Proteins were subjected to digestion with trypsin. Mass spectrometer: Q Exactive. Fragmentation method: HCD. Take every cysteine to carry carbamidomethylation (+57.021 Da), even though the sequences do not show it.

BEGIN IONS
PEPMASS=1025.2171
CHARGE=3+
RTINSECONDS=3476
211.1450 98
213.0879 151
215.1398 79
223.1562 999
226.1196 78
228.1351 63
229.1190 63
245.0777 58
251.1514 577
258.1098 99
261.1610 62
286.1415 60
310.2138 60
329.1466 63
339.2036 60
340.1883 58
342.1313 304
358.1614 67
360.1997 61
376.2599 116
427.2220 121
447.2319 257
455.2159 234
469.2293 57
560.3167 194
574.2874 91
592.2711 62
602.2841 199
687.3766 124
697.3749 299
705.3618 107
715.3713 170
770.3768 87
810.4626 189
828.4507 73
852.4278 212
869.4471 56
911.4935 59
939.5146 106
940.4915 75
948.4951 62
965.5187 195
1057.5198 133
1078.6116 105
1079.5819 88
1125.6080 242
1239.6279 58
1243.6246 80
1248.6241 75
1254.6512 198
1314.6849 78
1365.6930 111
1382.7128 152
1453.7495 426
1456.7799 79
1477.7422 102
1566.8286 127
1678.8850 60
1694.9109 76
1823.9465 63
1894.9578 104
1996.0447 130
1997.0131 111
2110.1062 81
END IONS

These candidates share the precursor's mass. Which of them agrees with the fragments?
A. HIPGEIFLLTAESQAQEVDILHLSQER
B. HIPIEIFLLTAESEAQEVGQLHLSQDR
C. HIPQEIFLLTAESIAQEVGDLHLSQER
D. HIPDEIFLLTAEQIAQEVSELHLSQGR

D, peptide HIPDEIFLLTAEQIAQEVSELHLSQGR. Per candidate, the matched b and y ions number 1 for A, 2 for B, 1 for C and 21 for D.

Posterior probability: 99%
Peaks accounted for: y3 = 360.20; y4 = 447.23; y5 = 560.32; y6 = 697.37; y7 = 810.46; y8 = 939.51; y10 = 1125.61; y11 = 1254.65; y12 = 1382.71; y13 = 1453.75; y14 = 1566.83; y15 = 1694.91; y16 = 1823.95; y17 = 1894.96; y18 = 1996.04; b2 = 251.15; b5 = 592.27; b6 = 705.36; b7 = 852.43; b8 = 965.52; b9 = 1078.61; y6-H2O^2 = 340.19; y12-NH3 = 1365.69; b22-H2O^2 = 1248.62; a2 = 223.16; int IP = 211.15; int PD = 213.09; int LT = 215.14; int EV = 229.12; int DE = 245.08; int EQ = 258.11; int IF = 261.16; int AEQ = 329.15; int PDE = 342.13; int DEI = 358.16; int IPDE = 455.22; int PDEIF = 602.28; int PDEIFL = 715.37